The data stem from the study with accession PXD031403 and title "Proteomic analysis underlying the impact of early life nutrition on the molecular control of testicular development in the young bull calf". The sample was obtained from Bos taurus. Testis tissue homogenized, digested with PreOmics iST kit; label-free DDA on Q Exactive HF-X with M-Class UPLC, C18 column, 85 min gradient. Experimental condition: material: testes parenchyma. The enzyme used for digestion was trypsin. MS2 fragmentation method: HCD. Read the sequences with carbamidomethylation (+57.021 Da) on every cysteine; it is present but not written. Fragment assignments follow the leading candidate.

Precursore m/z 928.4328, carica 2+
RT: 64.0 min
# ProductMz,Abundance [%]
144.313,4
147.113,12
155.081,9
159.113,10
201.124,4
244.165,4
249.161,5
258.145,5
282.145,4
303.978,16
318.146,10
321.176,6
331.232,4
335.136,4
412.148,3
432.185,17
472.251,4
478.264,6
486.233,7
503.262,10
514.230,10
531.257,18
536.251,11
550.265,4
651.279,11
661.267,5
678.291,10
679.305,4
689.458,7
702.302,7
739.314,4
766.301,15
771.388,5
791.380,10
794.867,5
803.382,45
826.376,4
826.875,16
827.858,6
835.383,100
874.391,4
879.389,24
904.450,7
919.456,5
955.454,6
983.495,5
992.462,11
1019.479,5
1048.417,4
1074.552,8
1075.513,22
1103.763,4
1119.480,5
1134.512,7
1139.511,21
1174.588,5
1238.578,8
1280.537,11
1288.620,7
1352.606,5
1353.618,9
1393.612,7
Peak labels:
- y1, 147.113
- internal PG, 155.081
- a2, 159.113
- y2-NH3, 258.145
- internal PGY, 318.146
- internal GYN, 335.136
- internal PGYN, 432.185
- y4-CH4SO, 472.251
- b5-H2O, 486.233
- internal PGYNV, 531.257
- y4, 536.251
- y5, 651.279
- internal PGYNVM[Oxidation], 678.291
- y6-CH4SO, 702.302
- y6, 766.301
- y14-CH4SO 2+, 803.382
- y14-H2O 2+, 826.376
- y14-NH3 2+, 826.875
- y14 2+, 835.383
- y7, 879.389
- y8, 992.462
- y9-CH4SO, 1075.513
- y9, 1139.511
- y10, 1238.578
- y11-CH4SO, 1288.620
- y11, 1352.606
ID: SVPGYNVM[Oxidation]ILDDNM[Oxidation]QK
Confidence: firm
Mods: oxidation on M8 and oxidation on M14
Formula: C78H126N20O28S2
Calculated monoisotopic mass: 1854.8492 Da
Matched intensity: 66%
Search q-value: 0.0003
Taxon: Bos taurus
Stretches of unproven order: S1-V2, P3-Y5, N13-Q15